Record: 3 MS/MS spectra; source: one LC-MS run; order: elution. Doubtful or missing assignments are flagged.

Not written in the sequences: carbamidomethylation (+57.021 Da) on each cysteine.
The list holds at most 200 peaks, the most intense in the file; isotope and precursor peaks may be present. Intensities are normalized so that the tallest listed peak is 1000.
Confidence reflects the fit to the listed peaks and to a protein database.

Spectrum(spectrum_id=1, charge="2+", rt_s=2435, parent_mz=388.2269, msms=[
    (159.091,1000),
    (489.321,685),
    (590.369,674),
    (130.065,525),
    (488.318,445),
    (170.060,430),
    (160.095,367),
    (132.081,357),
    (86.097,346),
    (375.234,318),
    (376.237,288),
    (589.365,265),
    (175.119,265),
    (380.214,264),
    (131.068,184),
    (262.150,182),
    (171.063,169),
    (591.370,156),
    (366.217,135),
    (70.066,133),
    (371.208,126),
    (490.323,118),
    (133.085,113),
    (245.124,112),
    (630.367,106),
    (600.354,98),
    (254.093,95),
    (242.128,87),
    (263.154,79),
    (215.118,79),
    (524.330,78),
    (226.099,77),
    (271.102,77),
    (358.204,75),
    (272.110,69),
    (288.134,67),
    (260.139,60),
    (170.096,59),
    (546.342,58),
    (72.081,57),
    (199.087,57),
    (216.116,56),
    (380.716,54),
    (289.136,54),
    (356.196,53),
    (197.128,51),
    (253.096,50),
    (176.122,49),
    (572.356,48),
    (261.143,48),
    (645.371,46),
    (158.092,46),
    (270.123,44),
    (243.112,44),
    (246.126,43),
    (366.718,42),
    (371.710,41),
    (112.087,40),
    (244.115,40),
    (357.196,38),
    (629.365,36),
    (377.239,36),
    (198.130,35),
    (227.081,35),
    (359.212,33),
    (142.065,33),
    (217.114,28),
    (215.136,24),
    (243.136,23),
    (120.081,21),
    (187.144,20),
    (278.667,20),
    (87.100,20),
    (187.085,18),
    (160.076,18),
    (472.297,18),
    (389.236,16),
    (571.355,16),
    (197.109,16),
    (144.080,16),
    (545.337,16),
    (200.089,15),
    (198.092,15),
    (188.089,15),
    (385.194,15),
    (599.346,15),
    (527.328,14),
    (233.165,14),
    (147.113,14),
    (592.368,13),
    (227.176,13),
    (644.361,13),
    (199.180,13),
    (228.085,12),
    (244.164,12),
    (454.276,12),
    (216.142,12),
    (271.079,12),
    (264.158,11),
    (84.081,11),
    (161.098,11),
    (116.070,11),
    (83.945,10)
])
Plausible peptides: no reliable match

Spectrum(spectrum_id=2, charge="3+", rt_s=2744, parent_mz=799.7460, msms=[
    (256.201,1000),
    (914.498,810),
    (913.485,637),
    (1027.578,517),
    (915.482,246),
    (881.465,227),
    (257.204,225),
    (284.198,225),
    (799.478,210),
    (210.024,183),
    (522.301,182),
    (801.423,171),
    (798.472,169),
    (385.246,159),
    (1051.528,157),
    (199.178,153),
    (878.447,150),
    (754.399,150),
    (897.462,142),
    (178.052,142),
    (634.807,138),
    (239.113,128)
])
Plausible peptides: unknown

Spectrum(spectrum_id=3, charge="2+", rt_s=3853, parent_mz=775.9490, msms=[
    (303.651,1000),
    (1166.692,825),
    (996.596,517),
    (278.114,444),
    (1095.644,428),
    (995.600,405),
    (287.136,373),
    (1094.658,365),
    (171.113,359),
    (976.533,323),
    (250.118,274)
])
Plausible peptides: unknown

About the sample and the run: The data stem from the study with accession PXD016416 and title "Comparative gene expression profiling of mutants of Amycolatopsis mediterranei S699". This sample is of Amycolatopsis mediterranei S699 origin. Recorded for this sample: material: cells. The digestion used trypsin. Spectra were acquired on Q Exactive.